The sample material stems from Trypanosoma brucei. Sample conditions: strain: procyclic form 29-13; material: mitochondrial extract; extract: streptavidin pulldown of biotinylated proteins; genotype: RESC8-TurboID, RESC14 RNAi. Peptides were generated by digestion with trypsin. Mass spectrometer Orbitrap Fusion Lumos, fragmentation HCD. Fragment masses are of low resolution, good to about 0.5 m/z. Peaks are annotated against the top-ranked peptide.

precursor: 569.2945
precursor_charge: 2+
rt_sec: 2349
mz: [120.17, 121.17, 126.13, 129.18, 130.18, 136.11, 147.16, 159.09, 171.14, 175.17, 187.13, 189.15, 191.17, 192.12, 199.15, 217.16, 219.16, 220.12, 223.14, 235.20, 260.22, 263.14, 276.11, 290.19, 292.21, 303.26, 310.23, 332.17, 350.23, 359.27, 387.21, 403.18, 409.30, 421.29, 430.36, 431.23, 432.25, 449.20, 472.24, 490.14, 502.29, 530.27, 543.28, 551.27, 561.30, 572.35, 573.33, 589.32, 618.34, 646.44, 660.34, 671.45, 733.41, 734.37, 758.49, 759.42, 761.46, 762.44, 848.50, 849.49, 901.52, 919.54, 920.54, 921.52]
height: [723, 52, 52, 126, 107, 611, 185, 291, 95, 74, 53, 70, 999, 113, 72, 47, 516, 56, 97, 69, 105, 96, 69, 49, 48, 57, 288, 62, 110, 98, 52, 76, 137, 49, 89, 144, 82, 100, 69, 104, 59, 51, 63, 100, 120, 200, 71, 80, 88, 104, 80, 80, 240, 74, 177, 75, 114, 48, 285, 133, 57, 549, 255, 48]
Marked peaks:
147.16,y1
260.22,y2
430.36,y4
646.44,y6
761.46,y7
848.50,y8
919.54,y9
219.16,b2
290.19,b3
129.18,y1-H2O
901.52,y9-H2O
191.17,a2
359.27,y3 or b4-H2O
120.17,Imm-F
762.44,y7 isotope
849.49,y8 isotope
920.54,y9 isotope
Match: AFASDTDAVLK
Confidence: confident
Monoisotopic mass: 1136.5714 Da
Precursor mass error: +2.7 ppm
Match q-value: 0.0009